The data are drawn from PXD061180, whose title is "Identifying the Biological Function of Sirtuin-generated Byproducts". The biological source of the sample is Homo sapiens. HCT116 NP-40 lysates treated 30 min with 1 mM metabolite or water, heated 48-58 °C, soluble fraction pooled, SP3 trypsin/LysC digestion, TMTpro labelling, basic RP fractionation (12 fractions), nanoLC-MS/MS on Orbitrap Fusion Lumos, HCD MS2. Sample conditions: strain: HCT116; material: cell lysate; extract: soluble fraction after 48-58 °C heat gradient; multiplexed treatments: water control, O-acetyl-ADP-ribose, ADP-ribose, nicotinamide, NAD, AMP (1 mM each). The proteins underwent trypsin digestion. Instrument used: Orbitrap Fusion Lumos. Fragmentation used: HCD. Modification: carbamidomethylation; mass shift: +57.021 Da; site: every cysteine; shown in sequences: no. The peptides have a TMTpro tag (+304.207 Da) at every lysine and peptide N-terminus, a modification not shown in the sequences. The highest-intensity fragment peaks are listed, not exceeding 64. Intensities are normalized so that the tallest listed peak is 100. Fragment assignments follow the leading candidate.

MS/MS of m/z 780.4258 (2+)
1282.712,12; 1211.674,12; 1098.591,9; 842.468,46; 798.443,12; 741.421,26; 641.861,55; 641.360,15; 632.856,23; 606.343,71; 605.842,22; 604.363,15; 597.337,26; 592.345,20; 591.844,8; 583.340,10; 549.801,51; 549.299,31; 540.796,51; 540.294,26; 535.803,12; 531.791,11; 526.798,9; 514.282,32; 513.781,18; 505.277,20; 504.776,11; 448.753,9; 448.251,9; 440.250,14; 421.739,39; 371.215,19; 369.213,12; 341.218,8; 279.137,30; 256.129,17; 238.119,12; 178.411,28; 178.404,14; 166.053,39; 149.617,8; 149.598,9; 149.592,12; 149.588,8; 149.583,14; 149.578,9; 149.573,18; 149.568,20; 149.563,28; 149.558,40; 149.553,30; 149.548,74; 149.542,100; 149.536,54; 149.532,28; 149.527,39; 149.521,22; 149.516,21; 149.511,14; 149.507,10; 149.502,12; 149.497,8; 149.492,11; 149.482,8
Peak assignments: y1+ at 166.053, y2+ at 279.137, b3+ at 604.363, b4+ at 741.421, b5+ at 842.468, b7++ at 513.781, b8++ at 549.299, b9++ at 605.842, b10++ at 641.360, b7-H2O++ at 504.776, b8-H2O++ at 540.294
Ranking:
1) IGEHTPSALAIM[Oxidation] 99%
Modified residues: oxidation on M12
Chemical formula: C62[13C]7H115N15[15N]2O21S
Calculated mass: 1558.8350 Da
Error: +1.3 ppm
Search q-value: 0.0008
From protein: Fructose-bisphosphate aldolase A (ALDOA, P04075)